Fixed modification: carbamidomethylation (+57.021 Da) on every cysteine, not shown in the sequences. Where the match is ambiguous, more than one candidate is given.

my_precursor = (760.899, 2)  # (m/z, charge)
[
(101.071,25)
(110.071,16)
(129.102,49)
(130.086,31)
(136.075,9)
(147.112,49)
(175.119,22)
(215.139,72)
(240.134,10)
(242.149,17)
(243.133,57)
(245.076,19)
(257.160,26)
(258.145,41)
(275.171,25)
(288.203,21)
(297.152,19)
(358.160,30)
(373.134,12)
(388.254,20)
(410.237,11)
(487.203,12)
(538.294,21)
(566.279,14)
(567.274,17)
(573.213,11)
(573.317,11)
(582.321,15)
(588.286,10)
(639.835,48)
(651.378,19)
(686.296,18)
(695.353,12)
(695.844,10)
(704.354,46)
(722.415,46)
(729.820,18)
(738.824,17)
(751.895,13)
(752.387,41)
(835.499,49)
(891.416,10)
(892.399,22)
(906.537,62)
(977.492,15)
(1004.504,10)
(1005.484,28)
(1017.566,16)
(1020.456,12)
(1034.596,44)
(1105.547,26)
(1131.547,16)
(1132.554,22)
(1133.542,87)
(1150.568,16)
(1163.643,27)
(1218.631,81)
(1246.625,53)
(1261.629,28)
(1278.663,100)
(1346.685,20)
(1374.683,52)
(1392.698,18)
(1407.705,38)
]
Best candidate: none found
Neutral mass: 1519.783 Da

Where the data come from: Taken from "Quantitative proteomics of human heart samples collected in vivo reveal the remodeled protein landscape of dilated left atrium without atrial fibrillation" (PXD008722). Sample from Homo sapiens. Deep label-free proteomics of cardiac biopsies taken during mitral valve surgery from patients with mitral valve regurgitation and dilated left atrium but no atrial fibrillation, comparing right atrium, left atrium and left ventricle. These runs cover only right atrial biopsies from three individuals, each pre-fractionated into 12 high-pH fractions. Sample conditions: material: right atrium biopsy; clinical group: mitral valve regurgitation; fraction: 11. The protein sample was treated with trypsin for digestion. Acquisition: HCD on Q Exactive.